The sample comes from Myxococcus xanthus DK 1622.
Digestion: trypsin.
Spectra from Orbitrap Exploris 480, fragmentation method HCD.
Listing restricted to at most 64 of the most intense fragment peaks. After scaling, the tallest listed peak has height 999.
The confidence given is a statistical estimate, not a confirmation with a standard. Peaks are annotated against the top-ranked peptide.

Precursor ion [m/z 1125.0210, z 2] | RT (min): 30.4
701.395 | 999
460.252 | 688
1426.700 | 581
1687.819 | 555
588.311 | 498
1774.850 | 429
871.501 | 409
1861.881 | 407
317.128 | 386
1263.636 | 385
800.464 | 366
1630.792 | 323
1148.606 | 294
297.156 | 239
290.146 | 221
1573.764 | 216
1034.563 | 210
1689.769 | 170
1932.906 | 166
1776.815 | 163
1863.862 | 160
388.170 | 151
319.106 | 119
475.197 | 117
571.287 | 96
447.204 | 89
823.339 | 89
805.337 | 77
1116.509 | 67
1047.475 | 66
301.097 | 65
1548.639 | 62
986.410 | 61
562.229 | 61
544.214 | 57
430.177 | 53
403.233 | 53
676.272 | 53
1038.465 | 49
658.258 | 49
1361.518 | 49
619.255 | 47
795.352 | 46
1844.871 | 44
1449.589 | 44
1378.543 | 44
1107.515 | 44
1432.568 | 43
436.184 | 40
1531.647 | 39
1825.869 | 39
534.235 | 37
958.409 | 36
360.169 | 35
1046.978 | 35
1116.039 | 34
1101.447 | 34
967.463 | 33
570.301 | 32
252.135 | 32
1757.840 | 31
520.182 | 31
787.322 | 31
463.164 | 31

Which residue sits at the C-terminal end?
R, that is, arginine.

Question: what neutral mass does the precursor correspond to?
Result 2248.027 Da; calc: (m/z − 1.00728) × 2.

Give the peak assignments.
y6 701.40
y4 460.25
y12 1426.70
y15 1687.82
y5 588.31
y16 1774.85
y8 871.50
y17 1861.88
b3 317.13
y11 1263.64
y7 800.46
y14 1630.79
y10 1148.61
y2 290.15
y13 1573.76
y9 1034.56
y18 1932.91
b4 388.17
internal C[Carbamidomethyl]AS 319.11
b5 475.20
y5-NH3 571.29
a5 447.20
b9 823.34
b9-H2O 805.34
precursor-NH3²⁺ 1116.51
y19²⁺ isotope 1047.48
internal C[Carbamidomethyl]AS-H2O 301.10
b15 1548.64
b10 986.41
b6 562.23
b6-H2O 544.21
y3 403.23
b8 676.27
y19-NH3²⁺ 1038.47
b8-H2O 658.26
b13-NH3 1361.52
b7 619.26
a9 795.35
y17-NH3 1844.87
b14 1449.59
b13 1378.54
b14-NH3 1432.57
a6 534.24
a10 958.41
a4 360.17
y19²⁺ 1046.98
b11 1101.45
y5-H2O 570.30

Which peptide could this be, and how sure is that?
GVC[Carbamidomethyl]ASSGGFYDNYAVLQGIDR 0.99